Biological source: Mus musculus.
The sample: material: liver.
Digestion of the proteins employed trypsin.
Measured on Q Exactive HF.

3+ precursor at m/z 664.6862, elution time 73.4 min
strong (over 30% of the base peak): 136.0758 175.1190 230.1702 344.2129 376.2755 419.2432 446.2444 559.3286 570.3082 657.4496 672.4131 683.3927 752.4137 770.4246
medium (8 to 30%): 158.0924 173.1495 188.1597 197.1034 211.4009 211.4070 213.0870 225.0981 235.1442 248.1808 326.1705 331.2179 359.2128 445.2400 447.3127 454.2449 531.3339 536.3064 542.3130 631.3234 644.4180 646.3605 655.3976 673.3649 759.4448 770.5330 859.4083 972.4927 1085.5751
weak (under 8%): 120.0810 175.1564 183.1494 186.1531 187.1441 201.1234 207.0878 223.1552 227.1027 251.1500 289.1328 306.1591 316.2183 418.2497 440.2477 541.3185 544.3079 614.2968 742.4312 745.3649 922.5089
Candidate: [TMT6plex]-NPEISHLLNNPDIMR 99%
Mods: a TMT 6/10/11-plex tag on the N-terminus
Formula: C83[13C]4H143N24[15N]O26S
Calculated mass: 1991.0461 Da
Precursor mass error: -4.7 ppm
Explained intensity: 49%
Taxon: Mus musculus
Observed mass: 1991.037 Da
Order not shown by the fragments: P2-E3, P11-D12
Fragment matches: 175.1190 -> y1, 306.1591 -> y2, 419.2432 -> y3, 631.3234 -> y5, 745.3649 -> y6, 859.4083 -> y7, 972.4927 -> y8, 1085.5751 -> y9, 344.2129 -> b1, 570.3082 -> b3, 683.3927 -> b4, 770.4246 -> b5, 454.2449 -> b6++, 158.0924 -> y1-NH3, 289.1328 -> y2-NH3, 614.2968 -> y5-NH3, 752.4137 -> b5-H2O, 445.2400 -> b6-H2O++, 316.2183 -> a1, 542.3130 -> a3, 655.3976 -> a4, 742.4312 -> a5, 326.1705 -> internal PDI, 230.1702 -> whole tag
Likely interfering peptide: [TMT6plex]-ESLLPIAK[TMT6plex] (2+), giving 376.2755 -> y1, 446.2444 -> b2, 447.3127 -> y2, 559.3286 -> b3, 657.4496 -> y4, 672.4131 -> b4, 770.5330 -> y5